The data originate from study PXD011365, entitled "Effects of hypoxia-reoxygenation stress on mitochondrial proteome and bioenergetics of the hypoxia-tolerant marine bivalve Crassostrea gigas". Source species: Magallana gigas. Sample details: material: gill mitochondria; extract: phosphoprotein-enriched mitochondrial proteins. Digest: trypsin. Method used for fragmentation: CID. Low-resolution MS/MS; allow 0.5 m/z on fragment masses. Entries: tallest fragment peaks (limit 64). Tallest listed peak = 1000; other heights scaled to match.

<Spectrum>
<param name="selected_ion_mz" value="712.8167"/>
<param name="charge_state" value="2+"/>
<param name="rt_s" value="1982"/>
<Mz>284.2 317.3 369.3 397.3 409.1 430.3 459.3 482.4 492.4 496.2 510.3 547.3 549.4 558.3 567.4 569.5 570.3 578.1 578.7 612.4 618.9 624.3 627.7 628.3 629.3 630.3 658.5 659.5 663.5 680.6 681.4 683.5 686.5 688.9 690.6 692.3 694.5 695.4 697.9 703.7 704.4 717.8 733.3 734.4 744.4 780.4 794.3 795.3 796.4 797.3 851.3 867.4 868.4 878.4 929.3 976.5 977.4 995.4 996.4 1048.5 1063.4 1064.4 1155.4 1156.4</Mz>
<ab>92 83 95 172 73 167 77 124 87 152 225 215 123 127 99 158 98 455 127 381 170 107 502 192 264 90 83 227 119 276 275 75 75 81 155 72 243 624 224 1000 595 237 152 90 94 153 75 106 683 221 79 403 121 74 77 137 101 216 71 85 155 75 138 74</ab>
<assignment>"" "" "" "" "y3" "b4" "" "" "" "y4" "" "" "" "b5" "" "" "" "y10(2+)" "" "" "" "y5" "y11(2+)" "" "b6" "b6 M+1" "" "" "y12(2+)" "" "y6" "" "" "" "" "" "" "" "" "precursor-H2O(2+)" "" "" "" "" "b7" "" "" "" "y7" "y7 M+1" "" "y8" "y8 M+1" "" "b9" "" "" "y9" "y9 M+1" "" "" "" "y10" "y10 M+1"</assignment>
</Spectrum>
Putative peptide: VAVC(cam)QAN(deam)GQSM(ox)SR (prob. 99%)
Formula: C54H93N19O22S2
Protein: Uncharacterized protein (A0A8W8KNR0)
Protein's organism: Magallana gigas
Neutral mass: 1423.619 Da
Residues the ladder does not order: M11-R13